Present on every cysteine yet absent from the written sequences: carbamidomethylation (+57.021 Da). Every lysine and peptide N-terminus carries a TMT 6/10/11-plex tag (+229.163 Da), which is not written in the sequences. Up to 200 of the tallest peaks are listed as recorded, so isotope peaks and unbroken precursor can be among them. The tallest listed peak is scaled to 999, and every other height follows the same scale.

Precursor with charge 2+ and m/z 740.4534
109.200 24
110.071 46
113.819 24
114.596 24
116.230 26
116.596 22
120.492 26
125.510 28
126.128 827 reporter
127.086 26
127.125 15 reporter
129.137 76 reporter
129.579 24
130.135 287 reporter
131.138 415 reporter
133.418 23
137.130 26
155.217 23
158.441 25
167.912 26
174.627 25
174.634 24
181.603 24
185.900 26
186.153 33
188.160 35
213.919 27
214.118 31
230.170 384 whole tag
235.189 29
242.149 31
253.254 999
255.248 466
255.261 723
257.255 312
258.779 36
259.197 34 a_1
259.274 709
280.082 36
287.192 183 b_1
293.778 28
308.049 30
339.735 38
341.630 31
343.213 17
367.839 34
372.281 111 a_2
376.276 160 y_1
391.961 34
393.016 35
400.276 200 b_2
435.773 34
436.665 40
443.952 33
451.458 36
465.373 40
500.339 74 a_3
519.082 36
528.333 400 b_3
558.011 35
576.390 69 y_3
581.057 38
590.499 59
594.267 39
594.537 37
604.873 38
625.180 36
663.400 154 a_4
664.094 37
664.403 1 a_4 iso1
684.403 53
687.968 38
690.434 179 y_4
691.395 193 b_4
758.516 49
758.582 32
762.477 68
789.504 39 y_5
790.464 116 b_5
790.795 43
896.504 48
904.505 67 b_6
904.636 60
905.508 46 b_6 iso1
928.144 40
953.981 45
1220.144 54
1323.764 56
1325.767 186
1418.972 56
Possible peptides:
* GLQYVNSLK: 99%
Modifications: only the fixed ones
Elemental formula: C62[13C]8H116N14[15N]2O18
Calculated monoisotopic mass: 1478.8863 Da
Precursor mass error: +4.0 ppm
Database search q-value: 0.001
Residues the ladder does not order: S7-L8

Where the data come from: The biological material was derived from Mytilus galloprovincialis. Sample conditions: run type: fraction series; material: hemocytes; tmt mix: 5 control and 5 Vibrio splendidus infected pools; fraction: high pH fraction 7. Cleaved with trypsin. MS instrument: LTQ Orbitrap Elite.